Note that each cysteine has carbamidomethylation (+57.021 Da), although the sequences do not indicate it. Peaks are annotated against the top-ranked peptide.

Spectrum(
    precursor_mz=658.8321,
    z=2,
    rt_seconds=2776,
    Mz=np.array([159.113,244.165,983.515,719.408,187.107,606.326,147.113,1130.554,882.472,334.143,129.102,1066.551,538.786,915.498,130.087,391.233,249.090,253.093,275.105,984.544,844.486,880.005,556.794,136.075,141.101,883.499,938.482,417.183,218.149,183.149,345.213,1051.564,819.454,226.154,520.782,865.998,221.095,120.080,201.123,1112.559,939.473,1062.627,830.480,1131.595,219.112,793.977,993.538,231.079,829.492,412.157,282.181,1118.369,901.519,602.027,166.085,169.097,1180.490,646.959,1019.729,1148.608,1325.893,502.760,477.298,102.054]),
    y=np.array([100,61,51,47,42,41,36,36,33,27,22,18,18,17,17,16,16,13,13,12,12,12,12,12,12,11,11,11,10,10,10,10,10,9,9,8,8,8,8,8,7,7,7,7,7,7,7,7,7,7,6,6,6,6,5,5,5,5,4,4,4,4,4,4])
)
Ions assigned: 120.080 is imm F, 129.102 is y(1)-H2O, 130.087 is y(1)-NH3, 136.075 is imm Y, 147.113 is y(1), 159.113 is a(2), 169.097 is b(2)-H2O, 187.107 is b(2), 201.123 is int. LS, 221.095 is int. M[Oxidation]T-CO, 226.154 is y(2)-H2O, 231.079 is int. M[Oxidation]T-H2O, 244.165 is y(2), 249.090 is int. M[Oxidation]T, 334.143 is b(3), 391.233 is y(3), 417.183 is b(4)-H2O, 606.326 is y(5), 719.408 is y(6), 882.472 is y(7), 983.515 is y(8), 1066.551 is y(9)-CH4SO, 1130.554 is y(9)
Top candidate: SVM[Oxidation]TYLSQFPK (prob. 0.99)
Modified residues: oxidation on M3
Elemental formula: C60H93N13O18S
Mass error: +1.1 ppm
Matched intensity: 65%
Bond coverage: 8 of 10
Measured neutral mass: 1315.650 Da
Order not shown by the fragments: S1-V2, S7-Q8

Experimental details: The sample was prepared from Homo sapiens. Precursors were fragmented using HCD.